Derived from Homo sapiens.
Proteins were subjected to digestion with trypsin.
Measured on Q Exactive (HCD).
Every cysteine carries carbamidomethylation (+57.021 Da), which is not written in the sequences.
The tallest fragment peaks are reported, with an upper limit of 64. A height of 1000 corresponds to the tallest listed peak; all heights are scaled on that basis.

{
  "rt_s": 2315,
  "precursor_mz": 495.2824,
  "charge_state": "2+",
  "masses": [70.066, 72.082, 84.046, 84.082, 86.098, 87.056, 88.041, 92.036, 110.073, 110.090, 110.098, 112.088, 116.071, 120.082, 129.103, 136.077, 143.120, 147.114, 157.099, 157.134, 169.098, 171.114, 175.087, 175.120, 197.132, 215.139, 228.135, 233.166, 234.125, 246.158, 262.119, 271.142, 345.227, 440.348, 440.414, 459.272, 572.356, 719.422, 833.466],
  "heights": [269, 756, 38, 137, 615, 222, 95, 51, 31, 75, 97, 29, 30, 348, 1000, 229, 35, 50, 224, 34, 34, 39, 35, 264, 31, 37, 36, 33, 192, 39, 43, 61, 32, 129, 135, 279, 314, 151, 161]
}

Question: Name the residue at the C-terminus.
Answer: Arginine [R].

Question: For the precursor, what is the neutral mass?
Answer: 988.550 Da, from (m/z − 1.00728) × 2.

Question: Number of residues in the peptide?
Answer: Peptide length = 9 residues.

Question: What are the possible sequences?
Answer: GVNFLNVAR
Match probability: 0.99

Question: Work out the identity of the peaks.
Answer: y1 at 175.120, y2 at 246.158, y3 at 345.227, y4 at 459.272, y5 at 572.356, y6 at 719.422, y7 at 833.466, b2 at 157.099, b3 at 271.142, a2 at 129.103, int VA-CO at 143.120, int VA at 171.114, int LN at 228.135, int NF-CO at 234.125, int NF at 262.119, imm. V at 72.082, imm. L/I at 86.098, imm. N at 87.056, imm. R-NH3 at 112.088, imm. F at 120.082

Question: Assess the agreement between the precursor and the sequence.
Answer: Theory gives m/z 495.2800; the error is then +4.9 ppm.